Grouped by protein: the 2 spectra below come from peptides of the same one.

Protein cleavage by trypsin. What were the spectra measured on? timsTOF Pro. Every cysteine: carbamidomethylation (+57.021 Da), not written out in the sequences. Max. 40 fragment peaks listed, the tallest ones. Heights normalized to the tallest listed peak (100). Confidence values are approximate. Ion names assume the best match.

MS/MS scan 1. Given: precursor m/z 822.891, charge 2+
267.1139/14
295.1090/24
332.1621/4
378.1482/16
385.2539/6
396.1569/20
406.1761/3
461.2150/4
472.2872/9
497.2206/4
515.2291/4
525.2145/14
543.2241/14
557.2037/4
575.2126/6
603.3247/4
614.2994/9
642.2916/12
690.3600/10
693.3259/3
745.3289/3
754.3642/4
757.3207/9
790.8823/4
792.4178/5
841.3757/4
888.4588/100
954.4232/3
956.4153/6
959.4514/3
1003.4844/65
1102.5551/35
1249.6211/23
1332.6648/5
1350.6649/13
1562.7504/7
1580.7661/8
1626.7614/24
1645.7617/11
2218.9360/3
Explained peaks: 385.2539 y3 +PLR, 472.2872 y4 +S, 603.3247 y5 +M, 690.3600 y6 +S, 888.4588 y8 +PT, 1003.4844 y9 +D, 1102.5551 y10 +V, 1249.6211 y11 +F, 1350.6649 y12 +T, 295.1090 b2 +M(ox)F, 396.1569 b3 +T, 543.2241 b4 +F, 642.2916 b5 +V, 757.3207 b6 +D, 1332.6648 y12-H2O, 332.1621 b3-CH4SO, 378.1482 b3-H2O, 525.2145 b4-H2O, 693.3259 b6-CH4SO, 267.1139 a2, 515.2291 a4, 614.2994 a5
Matches:
1) M(ox)FTFVDPTSMSPLR [99%]

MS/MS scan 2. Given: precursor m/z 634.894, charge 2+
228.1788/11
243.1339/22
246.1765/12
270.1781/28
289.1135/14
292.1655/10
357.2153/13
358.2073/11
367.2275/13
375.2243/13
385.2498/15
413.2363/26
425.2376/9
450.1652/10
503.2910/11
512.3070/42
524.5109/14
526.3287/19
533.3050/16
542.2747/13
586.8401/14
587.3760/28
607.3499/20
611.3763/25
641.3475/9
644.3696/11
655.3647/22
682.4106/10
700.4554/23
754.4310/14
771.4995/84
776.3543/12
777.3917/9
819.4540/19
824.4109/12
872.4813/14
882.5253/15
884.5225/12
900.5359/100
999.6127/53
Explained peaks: 246.1765 y2 +VK, 375.2243 y3 +E, 587.3760 y5 +VI, 700.4554 y6 +L, 771.4995 y7 +A, 900.5359 y8 +E, 999.6127 y9 +V, 270.1781 b3 +GIV, 682.4106 b7, 357.2153 y3-H2O, 882.5253 y8-H2O, 243.1339 int. IE, 413.2363 int. VEAL
Matches:
1) GIVVEALVIEVK [99%]

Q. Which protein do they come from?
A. Zona pellucida sperm-binding protein 4 (A0A673XM29, Salmo trutta).

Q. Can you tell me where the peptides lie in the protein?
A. GIVVEALVIEVK (487-498), MFTFVDPTSMSPLR (628-641).

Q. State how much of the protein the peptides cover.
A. Sequence coverage is 4% (26 of 707 residues).